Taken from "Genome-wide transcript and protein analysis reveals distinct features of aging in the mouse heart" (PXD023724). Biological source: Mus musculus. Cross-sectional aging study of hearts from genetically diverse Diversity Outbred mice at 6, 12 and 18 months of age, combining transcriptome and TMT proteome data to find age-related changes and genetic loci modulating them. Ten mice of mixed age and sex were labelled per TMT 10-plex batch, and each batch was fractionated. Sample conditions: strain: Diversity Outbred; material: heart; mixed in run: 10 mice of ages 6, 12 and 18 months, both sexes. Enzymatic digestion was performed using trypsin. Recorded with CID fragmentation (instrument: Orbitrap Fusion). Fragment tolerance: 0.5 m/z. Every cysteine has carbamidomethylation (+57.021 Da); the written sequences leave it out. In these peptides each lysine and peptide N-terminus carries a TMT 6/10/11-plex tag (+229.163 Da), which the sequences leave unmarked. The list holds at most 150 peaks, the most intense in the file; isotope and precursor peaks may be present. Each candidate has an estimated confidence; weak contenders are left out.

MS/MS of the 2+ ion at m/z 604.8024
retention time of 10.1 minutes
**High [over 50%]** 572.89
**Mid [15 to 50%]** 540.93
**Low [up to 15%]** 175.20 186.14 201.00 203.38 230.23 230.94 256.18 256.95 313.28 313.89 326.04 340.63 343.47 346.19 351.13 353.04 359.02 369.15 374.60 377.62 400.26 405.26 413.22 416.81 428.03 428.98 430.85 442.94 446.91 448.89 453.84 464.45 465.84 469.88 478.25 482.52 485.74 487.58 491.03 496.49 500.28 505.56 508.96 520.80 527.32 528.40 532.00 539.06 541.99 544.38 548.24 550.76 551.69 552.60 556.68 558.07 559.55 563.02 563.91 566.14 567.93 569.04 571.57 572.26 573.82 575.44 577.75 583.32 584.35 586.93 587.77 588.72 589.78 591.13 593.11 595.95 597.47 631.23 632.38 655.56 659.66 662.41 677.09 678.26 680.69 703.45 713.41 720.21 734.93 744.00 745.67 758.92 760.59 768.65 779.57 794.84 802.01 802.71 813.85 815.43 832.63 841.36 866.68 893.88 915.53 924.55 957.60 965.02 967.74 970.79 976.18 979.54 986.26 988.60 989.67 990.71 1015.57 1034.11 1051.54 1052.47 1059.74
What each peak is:
595.95 → parent-H2O 2+
Leading candidate: M(ox)SPAM(ox)SPAR
Match probability: 0.60
Neutral mass: 1207.590 Da